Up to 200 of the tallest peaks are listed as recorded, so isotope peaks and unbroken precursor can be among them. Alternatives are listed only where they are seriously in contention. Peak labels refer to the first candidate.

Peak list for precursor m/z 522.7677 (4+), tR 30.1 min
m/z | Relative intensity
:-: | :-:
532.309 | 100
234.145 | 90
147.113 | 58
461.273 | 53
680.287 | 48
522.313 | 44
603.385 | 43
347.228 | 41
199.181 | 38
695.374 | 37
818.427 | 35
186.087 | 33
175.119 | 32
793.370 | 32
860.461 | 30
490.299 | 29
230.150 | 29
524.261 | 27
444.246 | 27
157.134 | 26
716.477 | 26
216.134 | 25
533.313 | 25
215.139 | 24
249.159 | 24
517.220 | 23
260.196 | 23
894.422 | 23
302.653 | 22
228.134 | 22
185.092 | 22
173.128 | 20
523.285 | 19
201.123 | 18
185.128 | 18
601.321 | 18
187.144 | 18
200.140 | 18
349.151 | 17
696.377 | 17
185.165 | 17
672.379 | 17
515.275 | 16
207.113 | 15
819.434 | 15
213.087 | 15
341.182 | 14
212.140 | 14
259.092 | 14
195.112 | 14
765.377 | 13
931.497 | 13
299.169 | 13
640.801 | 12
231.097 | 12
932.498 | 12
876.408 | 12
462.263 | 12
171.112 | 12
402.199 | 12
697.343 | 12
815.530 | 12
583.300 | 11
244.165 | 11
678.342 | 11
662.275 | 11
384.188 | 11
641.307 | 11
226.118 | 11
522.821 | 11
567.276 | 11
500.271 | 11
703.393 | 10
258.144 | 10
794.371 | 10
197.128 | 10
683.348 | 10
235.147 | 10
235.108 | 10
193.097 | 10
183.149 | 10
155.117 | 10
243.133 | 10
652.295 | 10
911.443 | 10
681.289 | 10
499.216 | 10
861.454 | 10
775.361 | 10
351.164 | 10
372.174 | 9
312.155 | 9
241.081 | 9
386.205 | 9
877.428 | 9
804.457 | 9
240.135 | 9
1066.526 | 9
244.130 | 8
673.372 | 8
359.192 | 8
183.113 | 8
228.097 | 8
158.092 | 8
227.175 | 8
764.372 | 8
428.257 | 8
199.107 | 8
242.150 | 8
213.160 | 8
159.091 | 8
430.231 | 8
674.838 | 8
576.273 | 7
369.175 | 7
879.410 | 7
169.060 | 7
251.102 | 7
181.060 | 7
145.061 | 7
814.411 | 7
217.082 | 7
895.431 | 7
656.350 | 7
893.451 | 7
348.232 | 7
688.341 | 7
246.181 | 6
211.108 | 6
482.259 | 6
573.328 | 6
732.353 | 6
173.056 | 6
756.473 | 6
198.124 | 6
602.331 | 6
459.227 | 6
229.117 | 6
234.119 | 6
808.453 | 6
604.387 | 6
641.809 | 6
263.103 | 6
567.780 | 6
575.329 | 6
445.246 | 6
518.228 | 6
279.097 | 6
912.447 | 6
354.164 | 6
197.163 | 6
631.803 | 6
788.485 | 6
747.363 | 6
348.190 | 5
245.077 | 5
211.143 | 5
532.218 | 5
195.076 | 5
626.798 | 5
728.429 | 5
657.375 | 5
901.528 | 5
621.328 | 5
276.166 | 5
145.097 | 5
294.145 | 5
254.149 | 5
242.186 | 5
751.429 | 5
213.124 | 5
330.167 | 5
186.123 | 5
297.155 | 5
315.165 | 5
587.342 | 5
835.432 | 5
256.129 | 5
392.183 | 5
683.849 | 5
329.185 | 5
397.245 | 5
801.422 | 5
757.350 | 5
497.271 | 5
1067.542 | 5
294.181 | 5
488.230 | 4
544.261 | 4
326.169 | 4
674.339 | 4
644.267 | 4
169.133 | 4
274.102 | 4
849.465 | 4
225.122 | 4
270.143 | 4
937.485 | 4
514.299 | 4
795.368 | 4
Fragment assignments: 145.061 a(2), 147.113 y(1), 173.056 b(2), 216.134 y(2)-H2O, 234.145 y(2), 235.147 y(2) isotope, 258.144 y(5)-NH3++, 274.102 b(3), 297.155 NLS-H2O internal, 299.169 ANL internal, 315.165 NLS internal, 341.182 TKE-H2O internal, 347.228 y(3), 348.190 y(6)++, 348.232 y(3) isotope, 349.151 YAN internal, 354.164 EEL-H2O internal, 359.192 TKE internal, 372.174 EEL internal, 384.188 b(4)-H2O, 386.205 ANLS internal, 392.183 DYI internal, 402.199 b(4), 444.246 y(4)-NH3, 445.246 y(4)-NH3 isotope, 461.273 y(4), 499.216 b(5)-H2O, 500.271 KEEL internal, 514.299 y(5)-H2O, 515.275 y(5)-NH3, 517.220 b(5), 518.228 b(5) isotope, 532.309 y(5), 533.313 y(5) isotope, 567.276 b(10)-H2O++, 567.780 b(10)-H2O++ isotope, 576.273 b(10)++, 631.803 b(11)-H2O++, 640.801 b(11)++, 641.307 b(11)++ isotope, 641.809 b(11)++ 2nd isotope, 652.295 a(6), 662.275 b(6)-H2O, 678.342 y(6)-NH3, 680.287 b(6), 681.289 b(6) isotope, 688.341 b(12)-H2O++, 695.374 y(6), 696.377 y(6) isotope, 697.343 b(12)++, 765.377 a(7), 775.361 b(7)-H2O, 793.370 b(7), 794.371 b(7) isotope, 795.368 b(7) 2nd isotope, 808.453 y(7), 835.432 y(14)-NH3++, 876.408 b(8)-H2O, 894.422 b(8), 895.431 b(8) isotope, 937.485 y(8), 1066.526 y(9)
First choice: DGTKDYITKEELYANLSK
Certainty: firm, 99%
Also possible: none close
Theoretical neutral mass: 2087.0423 Da
Intensity explained: 40%
Cleavages seen: 16 of 17
Taxon: Echinococcus multilocularis
Residues the ladder does not order: D1-G2

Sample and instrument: Sample species: Echinococcus multilocularis. Protein cleavage by trypsin. MS2 fragmentation method: HCD.